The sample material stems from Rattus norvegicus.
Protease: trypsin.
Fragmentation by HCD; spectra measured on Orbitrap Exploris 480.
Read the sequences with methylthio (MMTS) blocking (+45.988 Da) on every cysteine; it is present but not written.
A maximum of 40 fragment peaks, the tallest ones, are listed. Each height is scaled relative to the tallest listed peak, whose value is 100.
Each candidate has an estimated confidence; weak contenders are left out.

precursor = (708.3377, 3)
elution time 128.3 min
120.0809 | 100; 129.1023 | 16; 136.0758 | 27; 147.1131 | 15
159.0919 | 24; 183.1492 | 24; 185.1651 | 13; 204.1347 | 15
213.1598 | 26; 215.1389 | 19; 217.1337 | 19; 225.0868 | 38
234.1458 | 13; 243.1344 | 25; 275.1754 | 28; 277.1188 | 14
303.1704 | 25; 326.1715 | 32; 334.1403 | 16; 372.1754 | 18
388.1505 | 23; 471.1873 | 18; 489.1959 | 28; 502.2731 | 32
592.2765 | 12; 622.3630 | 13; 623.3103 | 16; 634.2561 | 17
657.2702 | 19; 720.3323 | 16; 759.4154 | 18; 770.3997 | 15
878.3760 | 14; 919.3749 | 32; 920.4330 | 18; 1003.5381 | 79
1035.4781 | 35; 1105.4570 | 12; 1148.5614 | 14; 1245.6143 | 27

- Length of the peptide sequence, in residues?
  18 residues in total.

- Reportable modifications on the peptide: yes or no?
  No.

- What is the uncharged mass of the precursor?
  Applying (m/z − 1.00728) × 3 yields 2121.991 Da.

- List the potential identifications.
  LEELCPFPLDSLQQEMGK (prob. 0.99)

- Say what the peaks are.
  imm. F	120.08
y9	1035.48
internal-PLD	326.17
y11	1245.61
b2	243.13
a2	215.14
b3	372.18
b5	634.26
y6	720.33
y1-H2O	129.10
y11²⁺	623.31
y1	147.11
y2	204.13
b7	878.38
y10	1148.56
y5	592.28

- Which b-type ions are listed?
  b2, b3, b5 and b7.

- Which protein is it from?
  2-oxoadipate dehydrogenase complex component E1 (Dhtkd1, Q4KLP0), residues 835 to 852.